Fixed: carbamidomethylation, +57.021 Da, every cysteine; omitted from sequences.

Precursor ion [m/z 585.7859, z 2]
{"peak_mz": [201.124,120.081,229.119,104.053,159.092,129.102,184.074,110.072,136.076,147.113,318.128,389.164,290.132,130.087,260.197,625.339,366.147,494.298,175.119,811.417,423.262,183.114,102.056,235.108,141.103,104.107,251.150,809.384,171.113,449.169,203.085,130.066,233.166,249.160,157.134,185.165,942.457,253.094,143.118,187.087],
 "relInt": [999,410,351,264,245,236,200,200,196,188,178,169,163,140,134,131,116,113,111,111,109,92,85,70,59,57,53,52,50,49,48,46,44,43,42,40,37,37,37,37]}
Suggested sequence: DLMWMAYLK
Confidence in the match: 99%
PTMs: none; Theoretical neutral mass: 1169.5613 Da; Error: -3.5 ppm; Intensity explained: 70%; Backbone bonds with an ion: 7 of 8; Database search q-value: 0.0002; Source protein: HLH transcription factor (NCU02724, V5IQI9); Taxon: Neurospora crassa; Order not shown by the fragments: D1-L2
Fragment assignments: 104.053 (imm M), 129.102 (y_1-H2O), 130.087 (y_1-NH3), 136.076 (imm Y), 147.113 (y_1), 159.092 (imm W), 201.124 (a_2), 203.085 (int MA), 229.119 (b_2), 235.108 (int AY), 260.197 (y_2), 290.132 (int MW-CO), 318.128 (int MW), 366.147 (int MAY), 389.164 (int WMA), 423.262 (y_3), 449.169 (int MWM), 494.298 (y_4), 625.339 (y_5), 811.417 (y_6), 942.457 (y_7)

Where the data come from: Sample from Neurospora crassa. The sample: strain: FGSC 2489; genotype: wild type; medium: Vogel's salts, pre-grown on 2% sucrose; treatment: D-galacturonic acid + L-rhamnose; dose: 1 mM each; time: 2 minute. Peptides were generated by digestion with trypsin. Note that the instrument was Q Exactive.